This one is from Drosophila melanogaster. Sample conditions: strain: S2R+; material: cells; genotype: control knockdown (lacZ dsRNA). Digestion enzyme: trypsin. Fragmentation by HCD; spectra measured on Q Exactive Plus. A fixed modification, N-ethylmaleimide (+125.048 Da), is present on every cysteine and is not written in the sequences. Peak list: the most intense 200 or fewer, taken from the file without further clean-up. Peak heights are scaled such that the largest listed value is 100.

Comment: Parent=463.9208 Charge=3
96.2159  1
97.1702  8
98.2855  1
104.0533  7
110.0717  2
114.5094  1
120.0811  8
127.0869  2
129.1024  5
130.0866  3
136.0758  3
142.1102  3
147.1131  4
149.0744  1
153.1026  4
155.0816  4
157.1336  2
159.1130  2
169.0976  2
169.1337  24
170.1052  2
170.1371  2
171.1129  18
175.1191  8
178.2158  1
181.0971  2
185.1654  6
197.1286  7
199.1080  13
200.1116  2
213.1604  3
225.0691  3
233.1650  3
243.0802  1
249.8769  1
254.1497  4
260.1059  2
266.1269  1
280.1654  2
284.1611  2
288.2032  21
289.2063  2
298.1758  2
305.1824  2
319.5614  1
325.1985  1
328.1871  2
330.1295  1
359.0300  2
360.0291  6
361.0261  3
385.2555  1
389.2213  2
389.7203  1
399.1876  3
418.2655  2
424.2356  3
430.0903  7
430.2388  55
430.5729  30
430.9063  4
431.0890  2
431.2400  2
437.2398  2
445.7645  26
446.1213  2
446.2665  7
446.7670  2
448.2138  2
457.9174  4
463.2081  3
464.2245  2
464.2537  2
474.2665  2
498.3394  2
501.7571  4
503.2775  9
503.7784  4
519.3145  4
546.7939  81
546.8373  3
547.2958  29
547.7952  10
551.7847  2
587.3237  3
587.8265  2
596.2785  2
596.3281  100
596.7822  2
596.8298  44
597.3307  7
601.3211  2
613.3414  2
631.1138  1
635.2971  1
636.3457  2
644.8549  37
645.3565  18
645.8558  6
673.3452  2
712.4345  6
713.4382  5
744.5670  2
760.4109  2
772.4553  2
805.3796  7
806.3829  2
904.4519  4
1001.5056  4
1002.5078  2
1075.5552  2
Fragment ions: [(175.1191, "y1+ +R"), (288.2032, "y2+ +L"), (474.2665, "y4+ +GE"), (389.2213, "y6++ +FR"), (445.7645, "y7++ +I"), (503.2775, "y8++ +D"), (546.7939, "y9++ +S"), (596.3281, "y10++ +V"), (644.8549, "y11++ +P"), (430.2388, "y11+++"), (199.1080, "b2+ +TP"), (298.1758, "b3+ +V"), (551.7847, "b10++"), (613.3414, "y5-NH3+"), (760.4109, "y6-NH3+"), (1075.5552, "y9-NH3+"), (587.3237, "y10-H2O++"), (636.3457, "y11-NH3++"), (181.0971, "b2-H2O+"), (280.1654, "b3-H2O+"), (171.1129, "a2+"), (457.9174, "parent-H2O+++"), (169.1337, "int PV-CO"), (197.1286, "int PV"), (284.1611, "int PVS"), (399.1876, "int PVSD"), (120.0811, "immonium F"), (170.1371, "int PV-CO isotope"), (200.1116, "b2+ isotope"), (289.2063, "y2+ isotope"), (389.7203, "y6++ isotope"), (430.5729, "y11+++ isotope"), (430.9063, "y11+++ 2nd isotope"), (431.2400, "y11+++ 3rd isotope"), (446.2665, "y7++ isotope"), (446.7670, "y7++ 2nd isotope"), (503.7784, "y8++ isotope"), (547.2958, "y9++ isotope"), (547.7952, "y9++ 2nd isotope"), (587.8265, "y10-H2O++ isotope"), (596.8298, "y10++ isotope"), (597.3307, "y10++ 2nd isotope"), (645.3565, "y11++ isotope"), (645.8558, "y11++ 2nd isotope")]
Likeliest peptide: TPVSDIFRGELR [secure, 99%]
Modifications: none | Formula: C61H100N18O19 | Precursor error: -0.5 ppm | Share of listed intensity explained: 77% | Backbone bonds with an ion: 9 of 11 | Precursor neutral mass: 1388.741 Da | Order taken from the database: F7-R8, G9-E10